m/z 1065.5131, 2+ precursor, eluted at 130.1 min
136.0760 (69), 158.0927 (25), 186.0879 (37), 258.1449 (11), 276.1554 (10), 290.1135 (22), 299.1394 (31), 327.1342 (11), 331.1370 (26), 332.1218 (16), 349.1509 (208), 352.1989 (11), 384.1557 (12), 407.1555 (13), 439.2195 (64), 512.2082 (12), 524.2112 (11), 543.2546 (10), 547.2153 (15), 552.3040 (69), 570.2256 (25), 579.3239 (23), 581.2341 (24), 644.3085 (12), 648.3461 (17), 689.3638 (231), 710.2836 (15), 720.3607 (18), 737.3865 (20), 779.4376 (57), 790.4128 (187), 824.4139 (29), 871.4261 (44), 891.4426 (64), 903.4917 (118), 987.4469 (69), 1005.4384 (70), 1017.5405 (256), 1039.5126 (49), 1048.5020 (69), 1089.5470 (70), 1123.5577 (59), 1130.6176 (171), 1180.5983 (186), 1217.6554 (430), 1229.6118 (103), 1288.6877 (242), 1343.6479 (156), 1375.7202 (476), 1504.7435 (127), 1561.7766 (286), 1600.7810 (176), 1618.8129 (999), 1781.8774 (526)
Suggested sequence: NAYYGGESASLNLTHLYEK
Probability: 99%
Modifications: none
Formula: C95H140N24O32
Theoretical neutral mass: 2129.0065 Da
Error: +2.4 ppm
Cleavages seen: 15 of 18
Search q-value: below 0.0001
Taxon: Toxoplasma gondii
Annotation: {"immonium Y": 136.08, "a2": 158.09, "b2": 186.09, "y2-H2O": 258.14, "y2": 276.16, "YY-CO internal": 299.14, "YY internal": 327.13, "b3-H2O": 331.14, "b3-NH3": 332.12, "b3": 349.15, "LTH internal": 352.20, "YYG internal": 384.16, "YGGE internal": 407.16, "y3": 439.22, "b4": 512.21, "HLYE internal": 543.25, "y4": 552.30, "y5": 689.36, "y6": 790.41, "y16++": 891.44, "y7": 903.49, "y8": 1017.54, "y9": 1130.62, "y10": 1217.66, "y11": 1288.69, "y12": 1375.72, "y14": 1561.78, "y15-H2O": 1600.78, "y15": 1618.81, "y16": 1781.88}

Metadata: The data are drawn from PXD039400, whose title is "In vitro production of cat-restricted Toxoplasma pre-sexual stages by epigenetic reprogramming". Species in the dataset: Homo sapiens and Toxoplasma gondii RH. Protease used: trypsin. Measured on Q Exactive HF.